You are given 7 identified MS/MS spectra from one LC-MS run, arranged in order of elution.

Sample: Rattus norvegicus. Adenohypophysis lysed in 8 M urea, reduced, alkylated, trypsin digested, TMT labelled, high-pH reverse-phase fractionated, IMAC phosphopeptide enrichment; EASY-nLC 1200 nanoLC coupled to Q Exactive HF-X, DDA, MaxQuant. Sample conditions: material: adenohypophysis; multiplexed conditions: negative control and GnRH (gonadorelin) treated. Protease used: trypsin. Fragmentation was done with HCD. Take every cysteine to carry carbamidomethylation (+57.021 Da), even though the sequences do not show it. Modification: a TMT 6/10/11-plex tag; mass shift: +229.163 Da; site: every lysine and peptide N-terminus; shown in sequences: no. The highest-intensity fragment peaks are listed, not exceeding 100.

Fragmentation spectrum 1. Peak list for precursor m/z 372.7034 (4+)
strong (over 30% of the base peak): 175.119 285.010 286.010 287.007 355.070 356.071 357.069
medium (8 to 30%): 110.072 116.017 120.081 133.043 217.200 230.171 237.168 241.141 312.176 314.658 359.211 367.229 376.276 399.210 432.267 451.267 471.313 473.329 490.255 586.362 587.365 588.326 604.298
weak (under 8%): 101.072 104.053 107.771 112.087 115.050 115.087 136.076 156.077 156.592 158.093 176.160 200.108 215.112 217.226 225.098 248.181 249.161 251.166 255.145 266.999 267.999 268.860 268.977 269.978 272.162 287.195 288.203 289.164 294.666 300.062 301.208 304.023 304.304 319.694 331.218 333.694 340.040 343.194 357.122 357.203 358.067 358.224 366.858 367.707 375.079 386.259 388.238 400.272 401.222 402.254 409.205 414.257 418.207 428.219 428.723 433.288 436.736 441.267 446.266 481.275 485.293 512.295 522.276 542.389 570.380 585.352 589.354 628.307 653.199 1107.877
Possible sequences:
#1 HNM[Oxidation]LGGCPK (0.90)
Modified residues: oxidation on M3; Molecular formula: C57[13C]8H108N16[15N]2O17S2; Calculated monoisotopic mass: 1486.7790 Da; Precursor mass error: +3.7 ppm; Cleavages seen: 6 of 8; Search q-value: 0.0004; Observed mass: 1486.784 Da; Order taken from the database: L4-G6
Fragment annotation:
* 376.276 = y1
* 473.329 = y2
* 237.168 = y2++
* 367.229 = b1
* 481.275 = b2
* 241.141 = b2++
* 628.307 = b3
* 314.658 = b3++
* 428.219 = b6++
* 104.053 = imm. M
* 110.072 = imm. H
* 133.043 = imm. C(cam)
* 230.171 = whole tag

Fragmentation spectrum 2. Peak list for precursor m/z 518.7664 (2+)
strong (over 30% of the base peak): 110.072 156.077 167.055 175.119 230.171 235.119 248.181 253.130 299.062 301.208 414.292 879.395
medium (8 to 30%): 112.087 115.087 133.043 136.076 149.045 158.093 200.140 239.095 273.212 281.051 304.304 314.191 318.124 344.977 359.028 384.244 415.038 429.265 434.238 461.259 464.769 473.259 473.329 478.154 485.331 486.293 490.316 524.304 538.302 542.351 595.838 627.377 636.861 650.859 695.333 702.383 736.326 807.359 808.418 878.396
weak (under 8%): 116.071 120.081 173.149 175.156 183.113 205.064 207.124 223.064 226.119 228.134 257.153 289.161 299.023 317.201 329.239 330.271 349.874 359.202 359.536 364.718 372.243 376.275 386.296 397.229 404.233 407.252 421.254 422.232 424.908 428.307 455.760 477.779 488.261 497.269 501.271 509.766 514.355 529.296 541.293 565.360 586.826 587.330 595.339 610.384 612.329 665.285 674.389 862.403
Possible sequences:
#1 AAGLCCR (0.90)
Modified residues: only the fixed ones; Molecular formula: C38[13C]4H74N13[15N]O12S2; Calculated monoisotopic mass: 1035.5157 Da; Precursor mass error: +2.5 ppm; Cleavages seen: 6 of 6; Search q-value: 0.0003; Observed mass: 1035.518 Da; Order taken from the database: none
Fragment annotation:
* 175.119 = y1
* 665.285 = y5
* 736.326 = y6
* 301.208 = b1
* 372.243 = b2
* 429.265 = b3
* 542.351 = b4
* 702.383 = b5
* 862.403 = b6
* 158.093 = y1-NH3
* 318.124 = y2-NH3
* 478.154 = y3-NH3
* 273.212 = a1
* 514.355 = a4
* 674.389 = a5
* 509.766 = p-H2O++
* 112.087 = imm. R-NH3
* 133.043 = imm. C(cam)
* 230.171 = whole tag

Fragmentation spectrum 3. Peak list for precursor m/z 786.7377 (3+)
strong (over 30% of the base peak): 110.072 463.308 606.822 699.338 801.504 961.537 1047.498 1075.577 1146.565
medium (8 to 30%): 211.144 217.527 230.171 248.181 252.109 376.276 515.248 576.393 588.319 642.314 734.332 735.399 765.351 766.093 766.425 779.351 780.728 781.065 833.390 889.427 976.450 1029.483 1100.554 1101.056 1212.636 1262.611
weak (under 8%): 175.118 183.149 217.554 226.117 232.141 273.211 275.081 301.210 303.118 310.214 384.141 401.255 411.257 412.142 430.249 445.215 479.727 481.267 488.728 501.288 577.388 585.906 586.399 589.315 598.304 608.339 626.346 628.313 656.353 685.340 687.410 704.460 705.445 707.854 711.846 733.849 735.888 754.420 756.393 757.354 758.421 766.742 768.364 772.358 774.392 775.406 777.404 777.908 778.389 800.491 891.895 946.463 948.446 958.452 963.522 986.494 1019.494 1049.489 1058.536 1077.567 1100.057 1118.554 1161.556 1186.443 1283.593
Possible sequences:
#1 AEASWDSAVHNCPQLSK (0.99)
Modified residues: only the fixed ones; Molecular formula: C96[13C]8H162N26[15N]2O32S; Calculated monoisotopic mass: 2357.1840 Da; Precursor mass error: +3.1 ppm; Cleavages seen: 16 of 16; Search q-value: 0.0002; Observed mass: 2357.191 Da; Order taken from the database: none
Fragment annotation:
* 376.276 = y1
* 463.308 = y2
* 576.393 = y3
* 704.460 = y4
* 801.504 = y5
* 401.255 = y5++
* 961.537 = y6
* 481.267 = y6++
* 1075.577 = y7
* 1212.636 = y8
* 606.822 = y8++
* 656.353 = y9++
* 735.399 = y11++
* 301.210 = b1
* 430.249 = b2
* 501.288 = b3
* 588.319 = b4
* 774.392 = b5
* 889.427 = b6
* 976.450 = b7
* 1047.498 = b8
* 1146.565 = b9
* 642.314 = b10++
* 699.338 = b11++
* 779.351 = b12++
* 891.895 = b14++
* 948.446 = b15++
* 1058.536 = y7-NH3
* 598.304 = y8-NH3++
* 756.393 = b5-H2O
* 958.452 = b7-H2O
* 273.211 = a1
* 1019.494 = a8
* 780.728 = p-H2O+++
* 781.065 = p-NH3+++
* 226.117 = internal PQ
* 252.109 = internal HN
* 275.081 = internal NC
* 412.142 = internal HNC
* 110.072 = imm. H
* 230.171 = whole tag

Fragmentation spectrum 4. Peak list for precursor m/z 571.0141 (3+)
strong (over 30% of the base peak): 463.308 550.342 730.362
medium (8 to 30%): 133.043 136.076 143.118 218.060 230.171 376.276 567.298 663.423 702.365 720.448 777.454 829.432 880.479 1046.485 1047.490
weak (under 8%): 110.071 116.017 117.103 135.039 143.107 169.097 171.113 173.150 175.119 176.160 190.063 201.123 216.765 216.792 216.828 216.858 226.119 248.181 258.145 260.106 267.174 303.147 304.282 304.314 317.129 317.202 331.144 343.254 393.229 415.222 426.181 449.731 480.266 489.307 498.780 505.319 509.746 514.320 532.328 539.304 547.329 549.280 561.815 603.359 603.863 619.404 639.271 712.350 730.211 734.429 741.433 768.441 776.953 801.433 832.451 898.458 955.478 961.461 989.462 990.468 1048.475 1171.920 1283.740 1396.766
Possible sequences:
#1 YLLDKDEK (0.90)
Modified residues: only the fixed ones; Molecular formula: C70[13C]12H134N13[15N]3O22; Calculated monoisotopic mass: 1710.0172 Da; Precursor mass error: +1.9 ppm; Cleavages seen: 6 of 7; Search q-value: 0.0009; Observed mass: 1710.020 Da; Order taken from the database: K5-D6
Fragment annotation:
* 376.276 = y1
* 505.319 = y2
* 489.307 = y4++
* 603.359 = y6++
* 393.229 = b1
* 619.404 = b3
* 734.429 = b4
* 603.863 = b6++
* 136.076 = imm. Y
* 230.171 = whole tag
Probably co-isolated: SYSYVCGISSK, charge 3, m/z 570.31; its peaks: y2 463.308, b2 480.266, y3 550.342, b3 567.298, y4 663.423, y5 720.448, b4 730.362, b5 829.432, y6 880.479, b6 989.462, b7 1046.485

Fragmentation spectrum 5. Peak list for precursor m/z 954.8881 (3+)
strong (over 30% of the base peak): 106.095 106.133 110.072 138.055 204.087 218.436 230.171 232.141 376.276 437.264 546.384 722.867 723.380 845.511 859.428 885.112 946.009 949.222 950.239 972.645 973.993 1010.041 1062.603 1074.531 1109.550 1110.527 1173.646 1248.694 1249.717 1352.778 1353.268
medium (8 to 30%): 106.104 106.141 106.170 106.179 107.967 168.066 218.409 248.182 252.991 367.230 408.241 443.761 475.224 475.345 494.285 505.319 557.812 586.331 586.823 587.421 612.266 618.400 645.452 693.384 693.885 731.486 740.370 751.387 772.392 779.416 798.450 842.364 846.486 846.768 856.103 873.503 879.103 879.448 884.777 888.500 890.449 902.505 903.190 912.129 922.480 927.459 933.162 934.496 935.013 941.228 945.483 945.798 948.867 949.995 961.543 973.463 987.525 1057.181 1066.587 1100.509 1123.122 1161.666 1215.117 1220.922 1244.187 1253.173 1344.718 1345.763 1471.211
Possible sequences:
#1 KVENEDMNKDQILLEK (0.99)
Modified residues: only the fixed ones; Molecular formula: C114[13C]16H220N26[15N]4O38S; Calculated monoisotopic mass: 2861.6344 Da; Precursor mass error: +2.8 ppm; Cleavages seen: 9 of 15; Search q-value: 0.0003; Observed mass: 2861.642 Da; Order taken from the database: V2-D6, M7-K9
Fragment annotation:
* 376.276 = y1
* 505.319 = y2
* 618.400 = y3
* 731.486 = y4
* 972.645 = y6
* 845.511 = y10++
* 587.421 = b1
* 1173.646 = b6
* 888.500 = b9++
* 946.009 = b10++
* 1010.041 = b11++
* 1066.587 = b12++
* 1123.122 = b13++
* 1244.187 = b15++
* 948.867 = p-H2O+++
* 949.222 = p-NH3+++
* 230.171 = whole tag

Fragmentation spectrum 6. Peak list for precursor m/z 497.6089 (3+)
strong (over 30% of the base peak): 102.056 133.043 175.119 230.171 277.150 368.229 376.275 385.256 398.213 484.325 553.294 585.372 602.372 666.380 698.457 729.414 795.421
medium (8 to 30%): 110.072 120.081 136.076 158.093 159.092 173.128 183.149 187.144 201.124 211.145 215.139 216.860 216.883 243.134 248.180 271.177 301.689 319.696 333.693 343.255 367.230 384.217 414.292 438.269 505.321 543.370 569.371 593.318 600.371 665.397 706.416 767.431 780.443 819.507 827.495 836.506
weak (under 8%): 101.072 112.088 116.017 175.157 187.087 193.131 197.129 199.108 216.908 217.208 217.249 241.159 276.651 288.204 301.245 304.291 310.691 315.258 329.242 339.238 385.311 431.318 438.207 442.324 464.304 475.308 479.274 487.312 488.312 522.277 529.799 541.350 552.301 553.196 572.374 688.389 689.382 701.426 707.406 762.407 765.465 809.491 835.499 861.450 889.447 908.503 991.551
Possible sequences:
#1 IAWECPEK (0.99)
Modified residues: only the fixed ones; Molecular formula: C62[13C]8H109N13[15N]2O18S; Calculated monoisotopic mass: 1489.8005 Da; Precursor mass error: +2.9 ppm; Cleavages seen: 7 of 7; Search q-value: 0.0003; Observed mass: 1489.805 Da; Order taken from the database: none
Fragment annotation:
* 376.275 = y1
* 505.321 = y2
* 602.372 = y3
* 301.689 = y3++
* 762.407 = y4
* 343.255 = b1
* 414.292 = b2
* 600.371 = b3
* 729.414 = b4
* 889.447 = b5
* 487.312 = y2-H2O
* 315.258 = a1
* 572.374 = a3
* 861.450 = a5
* 102.056 = imm. E
* 133.043 = imm. C(cam)
* 159.092 = imm. W
* 230.171 = whole tag
Probably co-isolated: HADLEITVPIR, charge 3, m/z 498.30; its peaks: y1 175.119, y2 288.204, y3 385.256, b2 438.269, y4 484.325, b3 553.294, y5 585.372, b4 666.380, y6 698.457, b5 795.421, y7 827.495, b6 908.503

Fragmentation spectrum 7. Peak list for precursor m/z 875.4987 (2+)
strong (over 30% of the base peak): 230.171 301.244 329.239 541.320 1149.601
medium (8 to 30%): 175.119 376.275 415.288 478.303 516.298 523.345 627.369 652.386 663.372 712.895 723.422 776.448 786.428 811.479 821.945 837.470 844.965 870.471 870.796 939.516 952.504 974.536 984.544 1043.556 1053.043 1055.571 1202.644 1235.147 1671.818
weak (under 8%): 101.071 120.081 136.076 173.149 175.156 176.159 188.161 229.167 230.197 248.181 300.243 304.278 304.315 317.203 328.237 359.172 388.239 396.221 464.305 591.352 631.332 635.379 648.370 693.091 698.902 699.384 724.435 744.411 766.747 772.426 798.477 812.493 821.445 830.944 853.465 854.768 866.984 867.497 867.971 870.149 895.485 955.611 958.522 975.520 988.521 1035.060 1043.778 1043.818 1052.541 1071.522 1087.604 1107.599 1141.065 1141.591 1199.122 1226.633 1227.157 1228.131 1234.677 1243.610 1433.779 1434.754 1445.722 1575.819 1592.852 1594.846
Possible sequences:
#1 SAQFLYPAVQLQR (0.90)
Modified residues: only the fixed ones; Molecular formula: C78[13C]4H129N20[15N]O21; Calculated monoisotopic mass: 1748.9776 Da; Precursor mass error: +3.0 ppm; Cleavages seen: 8 of 12; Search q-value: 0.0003; Observed mass: 1748.983 Da; Order taken from the database: P7-A8, V9-Q12
Fragment annotation:
* 175.119 = y1
* 811.479 = y7
* 974.536 = y8
* 1234.677 = y10
* 1433.779 = y12
* 317.203 = b1
* 388.239 = b2
* 516.298 = b3
* 663.372 = b4
* 776.448 = b5
* 939.516 = b6
* 1107.599 = b8
* 866.984 = p-NH3++
* 101.071 = imm. Q
* 120.081 = imm. F
* 136.076 = imm. Y
* 230.171 = whole tag
Probably co-isolated: VPDGKPENEFAFNAEFK, charge 3, m/z 876.15; its peaks: y1 376.275, y2 523.345, b3 541.320, y3 652.386, y4 723.422, y5 837.470, y7 1055.571, y8 1202.644, y10 1445.722, y12 1671.818